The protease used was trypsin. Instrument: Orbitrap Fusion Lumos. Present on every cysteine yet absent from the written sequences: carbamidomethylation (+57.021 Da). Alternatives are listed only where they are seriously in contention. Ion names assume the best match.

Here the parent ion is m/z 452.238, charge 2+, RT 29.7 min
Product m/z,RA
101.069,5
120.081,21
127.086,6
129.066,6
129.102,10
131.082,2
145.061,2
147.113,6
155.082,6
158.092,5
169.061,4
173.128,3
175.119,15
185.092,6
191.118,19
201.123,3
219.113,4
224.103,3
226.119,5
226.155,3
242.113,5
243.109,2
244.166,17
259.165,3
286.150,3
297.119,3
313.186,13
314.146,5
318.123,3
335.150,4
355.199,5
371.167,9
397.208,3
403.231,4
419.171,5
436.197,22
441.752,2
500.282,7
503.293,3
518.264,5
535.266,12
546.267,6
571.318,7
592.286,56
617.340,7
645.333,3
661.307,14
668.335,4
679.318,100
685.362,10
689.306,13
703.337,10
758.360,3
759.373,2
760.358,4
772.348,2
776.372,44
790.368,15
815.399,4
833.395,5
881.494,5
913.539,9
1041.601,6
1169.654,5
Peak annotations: y1 +K at 147.11 | y2 +P at 244.17 | y5 +GAQ at 500.28 | y6 +A at 571.32 | y7 +N at 685.36 | b2 +AF at 219.11 | y1-H2O at 129.10 | y2-H2O at 226.16 | y3-NH3 at 355.20 | y7-NH3 at 668.34 | y8-NH3 at 815.40 | a2 at 191.12 | Imm-F at 120.08
Sequence: AFNAGAQPK
Reliability: 0.99
Calculated mass: 902.4610 Da
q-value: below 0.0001
Protein: Malonyl-CoA:ACP transacylase (MAT) domain-containing protein (g.38079, A0A1B6FMW8)
Residues: 65-73
Neutral mass: 902.461 Da
Residues whose order the peaks leave open: A1-F2, G5-Q7
Looks chimeric with: AGPSGVTCR, 2+, precursor 452.72. Ions: b2 at 129.07 | y1 at 175.12 | b3 at 226.12 | y2 at 335.15 | y3 at 436.20 | y4 at 535.27 | y5 at 592.29 | y6 at 679.32 | y7 at 776.37 | y8 at 833.40